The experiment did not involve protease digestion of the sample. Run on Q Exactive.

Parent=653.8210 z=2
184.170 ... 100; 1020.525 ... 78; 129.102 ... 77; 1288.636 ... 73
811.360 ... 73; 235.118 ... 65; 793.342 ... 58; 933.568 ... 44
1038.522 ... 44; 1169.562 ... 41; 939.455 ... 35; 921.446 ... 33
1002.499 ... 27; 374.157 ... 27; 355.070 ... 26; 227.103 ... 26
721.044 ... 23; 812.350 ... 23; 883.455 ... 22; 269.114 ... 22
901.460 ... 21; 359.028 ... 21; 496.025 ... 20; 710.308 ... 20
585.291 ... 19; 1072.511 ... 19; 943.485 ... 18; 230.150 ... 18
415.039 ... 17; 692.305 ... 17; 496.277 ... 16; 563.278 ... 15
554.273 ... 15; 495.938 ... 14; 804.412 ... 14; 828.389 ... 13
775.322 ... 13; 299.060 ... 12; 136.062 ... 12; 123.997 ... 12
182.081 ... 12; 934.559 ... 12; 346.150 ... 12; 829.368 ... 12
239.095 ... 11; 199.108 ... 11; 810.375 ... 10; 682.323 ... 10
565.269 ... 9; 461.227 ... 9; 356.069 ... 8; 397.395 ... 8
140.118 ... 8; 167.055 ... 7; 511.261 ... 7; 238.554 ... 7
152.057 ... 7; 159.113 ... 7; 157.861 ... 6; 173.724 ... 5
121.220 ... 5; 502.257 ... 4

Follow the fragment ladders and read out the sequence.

Since the precursor at m/z 653.8210 has charge 2+, its neutral mass is 1305.627 Da.

From the C-terminus, the y series, with water plus one proton (19.018) as its origin:
y1 182.081: +163.063 = Y
y2 269.114: +87.033 = S
y4 496.277: +227.163 = a gap consistent with K + V
y ion 943.485: +447.208 = unidentified residues
y ion 1072.511: +129.026 = E
y ion 1169.562: +97.051 = P
Beyond the last y ion, up to the whole peptide (MH+): 137.07 = H

In the b series, reading runs from the N-terminus and begins at a proton (1.007):
b2 235.118: +234.111 = a gap consistent with A + Y, or F + S, or H + P
b ion 710.308: +475.190 = unidentified residues
b ion 811.360: +101.052 = T
b ion 939.455: +128.095 = K
b ion 1038.522: +99.067 = V
MH+ minus water minus the last b ion: 250.10 = a gap consistent with S + Y

Joining the ladders at b 710.308 and y 943.485: 346.15 = unidentified residues

Reading, N- to C-terminus: HPE(346.15 Da)TKVSY (unresolved stretches are given as masses).

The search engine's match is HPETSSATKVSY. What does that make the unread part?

- TSSA: calculated 346.149, observed 346.15
The whole peptide comes to 1305.620 Da, against 1305.627 measured.

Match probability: 0.99
Fragment ions: 182.08 = y1; 269.11 = y2; 496.28 = y4; 943.49 = y9; 1072.51 = y10; 1169.56 = y11; 585.29 = y11^2+; 235.12 = b2; 710.31 = b7; 811.36 = b8; 939.46 = b9; 1038.52 = b10; 563.28 = b11^2+; 346.15 = b3-H2O; 692.31 = b7-H2O; 793.34 = b8-H2O; 921.45 = b9-H2O; 461.23 = b9-H2O^2+; 1020.53 = b10-H2O; 511.26 = b10-NH3^2+; 554.27 = b11-H2O^2+; 199.11 = internal-PE-CO; 227.10 = internal-PE; 230.15 = internal-TK